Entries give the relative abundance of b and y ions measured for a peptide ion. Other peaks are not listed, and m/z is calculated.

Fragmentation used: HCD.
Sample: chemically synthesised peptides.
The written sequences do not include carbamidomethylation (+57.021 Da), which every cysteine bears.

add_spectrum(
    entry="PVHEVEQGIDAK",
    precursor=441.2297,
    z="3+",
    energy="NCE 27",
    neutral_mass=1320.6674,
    x=[147.11,167.60,197.13,218.15,223.63,232.12,252.14,281.65,316.17,333.18,334.19,346.17,380.70,410.20,438.71,446.26,463.23,503.28,552.77,562.30,612.81,631.34,691.34,760.38,819.40,876.42,988.49,989.51],
    relInt=[17,1,3,86,2,18,2,31,6,39,21,59,1,25,9,12,62,100,10,37,5,31,39,22,4,13,2,1],
    ann=["y1","b3^2","b2","y2","y4^2","b4^2","y5^2","b5^2","y6^2","y3","b3","b6^2","y7^2","b7^2","b8^2","y4","b4","y5","b10^2","b5","y11^2","y6","b6","y7","b7","b8","y9","b9"]
)

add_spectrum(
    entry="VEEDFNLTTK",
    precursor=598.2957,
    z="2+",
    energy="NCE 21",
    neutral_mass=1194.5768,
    x=[147.11,229.12,248.16,349.21,358.16,362.21,419.72,462.29,473.19,484.24,548.76,576.34,620.26,723.40,734.30,838.43,847.38,948.43,967.47,1049.48,1096.52],
    relInt=[2,87,5,11,10,1,1,5,6,4,10,9,2,10,2,22,3,1,100,1,14],
    ann=["y1","b2","y2","y3","b3","y6^2","y7^2","y4","b4","y8^2","y9^2","y5","b5","y6","b6","y7","b7","b8","y8","b9","y9"]
)

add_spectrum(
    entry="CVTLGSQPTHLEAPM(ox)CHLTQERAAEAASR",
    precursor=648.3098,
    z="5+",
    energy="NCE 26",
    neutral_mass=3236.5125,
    x=[175.12,260.11,361.15,404.23,416.23,474.24,595.30,604.30,615.29,638.97,675.34,681.98,746.35,746.37,765.36,800.39,831.40,922.10,922.43,960.49,1022.47,1079.01],
    relInt=[7,100,52,3,6,5,18,3,31,28,6,11,63,63,20,10,39,54,82,6,6,4],
    ann=["y1","b2","b3","y4","y8^2","b4","y11^2","y6","y16^3","y17^3","y7","y18^3","b7","b14^2","y20^3","y14^2","y22^3","y25^3","y16^2","y9","y18^2","y19^2"]
)

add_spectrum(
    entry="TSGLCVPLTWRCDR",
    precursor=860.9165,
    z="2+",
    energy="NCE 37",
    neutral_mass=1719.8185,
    x=[175.12,189.09,246.11,290.15,359.19,450.18,519.22,552.27,601.81,618.29,681.82,766.88,810.39,1103.54,1546.71],
    relInt=[100,10,40,4,25,12,11,31,6,5,6,15,4,19,10],
    ann=["y1","b2","b3","y2","b4","y3","b5","y8^2","y9^2","b6","y10^2","y12^2","y13^2","y8","b13"]
)

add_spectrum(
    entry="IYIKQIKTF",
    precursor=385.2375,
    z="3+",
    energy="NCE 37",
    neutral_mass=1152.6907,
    x=[166.09,267.13,277.15,382.74,395.23,508.31,636.37,646.39,764.47,877.55],
    relInt=[100,65,26,21,72,22,14,17,35,3],
    ann=["y1","y2","b2","y6^2","y3","y4","y5","b5","y6","y7"]
)

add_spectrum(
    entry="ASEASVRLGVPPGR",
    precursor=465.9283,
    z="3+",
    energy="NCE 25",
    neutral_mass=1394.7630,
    x=[159.08,175.12,213.63,232.14,288.12,329.19,351.18,359.16,426.25,436.24,446.19,475.80,485.77,519.31,525.31,554.83,582.34,619.35,662.87,701.36,871.46,970.53],
    relInt=[16,2,18,1,5,5,1,2,31,3,1,9,1,44,1,89,2,100,41,1,5,4],
    ann=["b2","y1","y4^2","y2","b3","y3","b7^2","b4","y4","b9^2","b5","y9^2","b10^2","y10^2","y5","y11^2","y6","y12^2","y13^2","b7","b9","b10"]
)